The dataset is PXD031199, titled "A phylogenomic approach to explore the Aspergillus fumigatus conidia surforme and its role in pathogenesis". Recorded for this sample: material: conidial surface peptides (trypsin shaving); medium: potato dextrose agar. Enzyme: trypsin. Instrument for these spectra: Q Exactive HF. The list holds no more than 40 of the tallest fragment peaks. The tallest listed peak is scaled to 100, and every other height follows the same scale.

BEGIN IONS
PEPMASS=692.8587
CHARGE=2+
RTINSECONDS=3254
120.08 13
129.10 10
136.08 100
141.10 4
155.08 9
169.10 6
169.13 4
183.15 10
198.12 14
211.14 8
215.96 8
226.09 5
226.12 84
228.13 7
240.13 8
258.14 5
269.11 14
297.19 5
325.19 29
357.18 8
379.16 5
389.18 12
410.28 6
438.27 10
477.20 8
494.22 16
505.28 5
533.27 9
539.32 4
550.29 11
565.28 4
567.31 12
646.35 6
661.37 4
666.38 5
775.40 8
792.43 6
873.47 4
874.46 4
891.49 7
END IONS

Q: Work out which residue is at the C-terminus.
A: Serine, symbol S.

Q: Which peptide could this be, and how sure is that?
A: GPAPLNLEVPQYS
Estimated probability: 99%
Competing matches: none in contention

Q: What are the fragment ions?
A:
136.08	Y immonium
141.10	int(PA-CO)
155.08	b2
169.10	int(PA)
183.15	int(PL-CO)
198.12	a3
211.14	int(PL)
226.12	b3
228.13	int(LN)
269.11	y2
325.19	int(PLN)
357.18	int(NLE)
379.16	y3-H2O
389.18	int(PQY)
438.27	int(PLNL)
477.20	y4-NH3
494.22	y4
533.27	b6-NH3
550.29	b6
567.31	int(PLNLE)
646.35	b7-NH3
666.38	int(PLNLEV)
775.40	b8-NH3
792.43	b8
873.47	b9-H2O
874.46	b9-NH3
891.49	b9

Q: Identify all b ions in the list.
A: b2, b3, b6, b8 and b9.

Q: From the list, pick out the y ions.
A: y2 and y4.